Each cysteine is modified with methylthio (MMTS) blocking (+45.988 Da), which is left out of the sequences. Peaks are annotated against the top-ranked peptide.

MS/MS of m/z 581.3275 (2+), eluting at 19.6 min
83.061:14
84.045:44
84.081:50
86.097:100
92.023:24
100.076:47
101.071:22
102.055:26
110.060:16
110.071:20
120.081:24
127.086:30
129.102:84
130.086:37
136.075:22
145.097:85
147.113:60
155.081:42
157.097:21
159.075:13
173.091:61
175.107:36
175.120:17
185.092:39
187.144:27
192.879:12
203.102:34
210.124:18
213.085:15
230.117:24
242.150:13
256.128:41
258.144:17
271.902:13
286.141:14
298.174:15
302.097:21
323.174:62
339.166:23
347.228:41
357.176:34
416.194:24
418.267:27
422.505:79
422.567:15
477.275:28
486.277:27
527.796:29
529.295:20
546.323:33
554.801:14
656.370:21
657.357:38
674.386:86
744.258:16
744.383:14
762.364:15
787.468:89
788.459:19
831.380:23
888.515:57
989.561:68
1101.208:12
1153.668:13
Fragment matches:
* 84.045 = imm(Q-NH3)
* 84.081 = imm(K-NH3)
* 86.097 = imm(L/I)
* 101.071 = imm(Q)
* 129.102 = y1-H2O
* 130.086 = y1-NH3
* 145.097 = a2
* 147.113 = y1
* 155.081 = b2-H2O
* 159.075 = int AS
* 173.091 = b2
* 175.107 = int TT-CO
* 185.092 = int TT-H2O
* 203.102 = int TT
* 242.150 = int LQ
* 256.128 = b3-H2O
* 347.228 = y3
* 357.176 = b4-H2O
* 418.267 = y4
* 486.277 = y9-H2O^2
* 529.295 = y5-NH3
* 546.323 = y5
* 656.370 = y6-H2O
* 657.357 = y6-NH3
* 674.386 = y6
* 744.383 = b7
* 787.468 = y7
* 888.515 = y8
* 989.561 = y9
Interpretation: ATTTLQQASLK
Posterior probability: 99%
PTMs: none
Chemical formula: C49H88N14O18
Calculated monoisotopic mass: 1160.6401 Da
Mass error: +0.3 ppm
Matched intensity: 62%
Bond coverage: 8 of 10
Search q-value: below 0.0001
Taxon: Diaphorina citri
Stretches of unproven order: A1-T2, S9-L10

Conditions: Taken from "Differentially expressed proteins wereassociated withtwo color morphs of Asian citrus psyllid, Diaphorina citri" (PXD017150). The sample under study is from Diaphorina citri. Proteolysis was carried out with trypsin. Measurements were performed with Q Exactive as the instrument.